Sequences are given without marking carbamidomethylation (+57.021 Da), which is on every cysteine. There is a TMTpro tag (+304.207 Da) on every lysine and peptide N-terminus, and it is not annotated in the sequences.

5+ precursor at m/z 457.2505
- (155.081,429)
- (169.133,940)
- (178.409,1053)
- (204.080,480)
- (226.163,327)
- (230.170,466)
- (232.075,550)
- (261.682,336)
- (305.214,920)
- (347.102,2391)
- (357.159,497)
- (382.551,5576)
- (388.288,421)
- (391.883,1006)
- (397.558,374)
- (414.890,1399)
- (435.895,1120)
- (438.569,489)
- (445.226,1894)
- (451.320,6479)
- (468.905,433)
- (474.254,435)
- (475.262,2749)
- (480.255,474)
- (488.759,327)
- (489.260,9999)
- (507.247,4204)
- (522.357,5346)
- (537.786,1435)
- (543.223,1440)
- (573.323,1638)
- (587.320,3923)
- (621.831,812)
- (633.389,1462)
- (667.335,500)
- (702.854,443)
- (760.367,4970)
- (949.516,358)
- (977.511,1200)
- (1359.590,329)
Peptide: RYESHPVCADLQAK, 0.99
PTMs: only the fixed ones
Calculated monoisotopic mass: 2281.2134 Da
Intensity explained: 73%
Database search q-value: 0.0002
Source protein: MICOS complex subunit MIC19 (CHCHD3, Q9NX63)
Residues: 176-189
Protein's organism: Homo sapiens
Observed mass: 2281.216 Da
Order not fixed by the main ion series: R1-H5, L11-Q12
What each peak is: 451.32 (y1); 226.16 (y1^2); 522.36 (y2); 261.68 (y2^2); 977.51 (b5); 489.26 (b5^2); 537.79 (b6^2); 587.32 (b7^2); 391.88 (b7^3); 667.34 (b8^2); 445.23 (b8^3); 702.85 (b9^2); 468.91 (b9^3); 760.37 (b10^2); 507.25 (b10^3); 633.39 (y3-NH3); 480.26 (b5-H2O^2); 949.52 (a5); 204.08 (CA-CO internal); 232.08 (CA internal); 347.10 (CAD internal); 357.16 (PVC internal); 543.22 (PVCAD internal); 305.21 (whole tag)

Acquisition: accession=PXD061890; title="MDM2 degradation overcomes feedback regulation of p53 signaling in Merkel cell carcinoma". This one is from Homo sapiens. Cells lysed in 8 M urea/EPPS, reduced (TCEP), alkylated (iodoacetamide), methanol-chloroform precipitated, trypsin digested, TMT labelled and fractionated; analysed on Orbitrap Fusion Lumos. Enzymatic digestion was performed using trypsin. Instrument used: Orbitrap Fusion Lumos. Fragmentation used: HCD.